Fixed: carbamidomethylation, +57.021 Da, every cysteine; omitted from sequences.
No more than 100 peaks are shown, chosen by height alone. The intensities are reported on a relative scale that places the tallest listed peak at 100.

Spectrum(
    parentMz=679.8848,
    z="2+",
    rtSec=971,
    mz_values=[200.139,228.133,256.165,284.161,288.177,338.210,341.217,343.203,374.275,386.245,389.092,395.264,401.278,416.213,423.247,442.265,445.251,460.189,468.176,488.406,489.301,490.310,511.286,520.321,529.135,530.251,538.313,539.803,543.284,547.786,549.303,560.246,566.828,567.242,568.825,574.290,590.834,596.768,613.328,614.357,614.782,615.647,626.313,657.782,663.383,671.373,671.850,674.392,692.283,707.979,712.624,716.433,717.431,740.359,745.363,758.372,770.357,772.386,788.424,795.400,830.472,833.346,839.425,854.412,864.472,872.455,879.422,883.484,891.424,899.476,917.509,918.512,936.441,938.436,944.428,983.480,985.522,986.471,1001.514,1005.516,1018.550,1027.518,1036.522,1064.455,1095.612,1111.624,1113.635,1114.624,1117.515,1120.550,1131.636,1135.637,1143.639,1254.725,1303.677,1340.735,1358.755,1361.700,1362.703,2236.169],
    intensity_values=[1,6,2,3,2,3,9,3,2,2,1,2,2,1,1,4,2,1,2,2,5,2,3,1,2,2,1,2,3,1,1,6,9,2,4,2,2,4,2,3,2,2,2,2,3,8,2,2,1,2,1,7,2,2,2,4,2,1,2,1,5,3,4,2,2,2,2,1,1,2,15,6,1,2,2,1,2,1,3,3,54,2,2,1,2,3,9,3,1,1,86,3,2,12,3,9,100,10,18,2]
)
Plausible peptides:
- NILTSNNIDVKK, confident, 99%
Modifications: none; Formula: C58H103N17O20; Intensity explained: 61%; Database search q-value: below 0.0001; Protein match: Apolipoprotein D (APOD, P05090); Protein positions: 165-176; Protein's organism: Homo sapiens; Order not shown by the fragments: N1-I2, N7-I8, V10-K12
Marked peaks: 374.28: y3, 489.30: y4, 716.43: y6, 830.47: y7, 917.51: y8, 1018.55: y9, 1131.64: y10, 228.13: b2, 341.22: b3, 442.27: b4, 1001.51: y9-NH3, 1113.64: y10-H2O, 511.29: b5-H2O, 626.31: b6-NH3, 740.36: b7-NH3, 200.14: a2, 671.37: p-NH3²⁺, 1358.76: p, 416.21: LTSN internal, 717.43: y6 iso1, 918.51: y8 iso1

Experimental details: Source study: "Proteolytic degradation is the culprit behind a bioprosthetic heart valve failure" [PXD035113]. The sample was sourced from Homo sapiens. Digest: trypsin. Recorded on maXis.